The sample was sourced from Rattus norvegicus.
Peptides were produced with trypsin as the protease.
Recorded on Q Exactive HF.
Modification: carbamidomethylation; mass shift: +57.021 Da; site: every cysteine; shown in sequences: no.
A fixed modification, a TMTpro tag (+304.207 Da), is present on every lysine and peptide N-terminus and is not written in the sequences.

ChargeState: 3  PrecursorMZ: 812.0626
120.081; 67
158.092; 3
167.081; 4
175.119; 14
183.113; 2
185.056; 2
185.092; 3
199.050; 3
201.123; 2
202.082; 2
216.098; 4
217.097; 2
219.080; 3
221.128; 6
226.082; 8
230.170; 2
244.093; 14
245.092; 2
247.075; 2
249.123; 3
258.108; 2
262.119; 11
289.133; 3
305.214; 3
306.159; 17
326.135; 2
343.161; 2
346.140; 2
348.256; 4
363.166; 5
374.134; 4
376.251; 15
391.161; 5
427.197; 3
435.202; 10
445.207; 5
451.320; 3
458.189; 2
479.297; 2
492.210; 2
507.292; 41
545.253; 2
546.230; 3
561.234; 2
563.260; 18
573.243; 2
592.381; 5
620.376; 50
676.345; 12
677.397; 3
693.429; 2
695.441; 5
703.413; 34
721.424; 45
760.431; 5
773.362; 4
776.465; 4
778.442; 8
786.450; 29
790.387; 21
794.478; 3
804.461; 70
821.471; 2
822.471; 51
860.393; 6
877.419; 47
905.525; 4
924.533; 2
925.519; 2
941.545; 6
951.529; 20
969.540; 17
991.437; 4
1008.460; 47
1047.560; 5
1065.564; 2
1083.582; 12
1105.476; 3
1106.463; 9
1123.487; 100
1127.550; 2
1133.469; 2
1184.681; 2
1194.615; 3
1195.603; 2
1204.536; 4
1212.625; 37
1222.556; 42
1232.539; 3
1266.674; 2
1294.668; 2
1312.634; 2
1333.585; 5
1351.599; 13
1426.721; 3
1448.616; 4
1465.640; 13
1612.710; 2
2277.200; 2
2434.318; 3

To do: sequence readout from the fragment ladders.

With a charge of 3+, the precursor at m/z 812.0626 amounts to 2433.166 Da as a neutral molecule.

y series, read from the C-terminus, beginning at water plus a proton (19.018):
y1 175.119: +156.101 = R
y2 306.159: +131.040 = M
y3 435.202: +129.043 = E
y4 563.260: +128.058 = Q
y5 676.345: +113.085 = L/I
y6 790.387: +114.042 = N
y7 877.419: +87.032 = S
y8 1008.460: +131.041 = M
y9 1123.487: +115.027 = D
y10 1222.556: +99.069 = V
y11 1351.599: +129.043 = E
y12 1465.640: +114.041 = N
y13 1612.710: +147.070 = F
Taking the last y ion from MH+ leaves 821.46 = a gap that this step does not resolve

b ladder, starting at 1.007 for a proton, read from the N-terminus:
b1 376.251: +375.244 = A with the terminal +304.21
b2 507.292: +131.041 = M
b3 620.376: +113.084 = L/I
b4 721.424: +101.048 = T
b5 822.471: +101.047 = T
b6 969.540: +147.069 = F
b7 1083.582: +114.042 = N
b8 1212.625: +129.043 = E
b10 1426.721: +214.096 = a mass that would fit D + V

With a calculated mass of 2433.166 Da, AMLTTFNEVDMSNIQEMR is the matched peptide. The masses do not tell L from I, so that choice is not read from the ladders.

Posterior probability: 99%
Peaks accounted for: 120.08 -> Imm-F, 158.09 -> y1-NH3, 175.12 -> y1, 202.08 -> SN internal, 216.10 -> NE-CO internal, 219.08 -> MS internal, 221.13 -> TF-CO internal, 226.08 -> NE-H2O internal, 244.09 -> NE internal, 247.08 -> DM internal, 249.12 -> TF internal, 258.11 -> QE internal, 262.12 -> FN internal, 289.13 -> y2-NH3, 305.21 -> cleaved tag, 306.16 -> y2, 343.16 -> NEV internal, 346.14 -> VDM internal, 348.26 -> a1, 363.17 -> TFN internal, 376.25 -> b1, 391.16 -> FNE internal, 435.20 -> y3, 458.19 -> NEVD internal, 479.30 -> a2, 492.21 -> TFNE internal, 507.29 -> b2, 545.25 -> y4-H2O, 546.23 -> y4-NH3, 563.26 -> y4, 592.38 -> a3, 620.38 -> b3, 676.35 -> y5, 693.43 -> a4, 703.41 -> b4-H2O, 721.42 -> b4, 773.36 -> y6-NH3, 790.39 -> y6, 794.48 -> a5, 804.46 -> b5-H2O, 822.47 -> b5, 860.39 -> y7-NH3, 877.42 -> y7, 941.55 -> a6, 951.53 -> b6-H2O, 969.54 -> b6, 991.44 -> y8-NH3, 1008.46 -> y8, 1065.56 -> b7-H2O, 1083.58 -> b7, 1105.48 -> y9-H2O, 1106.46 -> y9-NH3, 1123.49 -> y9, 1194.62 -> b8-H2O, 1195.60 -> b8-NH3, 1204.54 -> y10-H2O, 1212.63 -> b8, 1222.56 -> y10, 1294.67 -> b9-NH3, 1333.59 -> y11-H2O, 1351.60 -> y11, 1426.72 -> b10, 1448.62 -> y12-NH3, 1465.64 -> y12, 1612.71 -> y13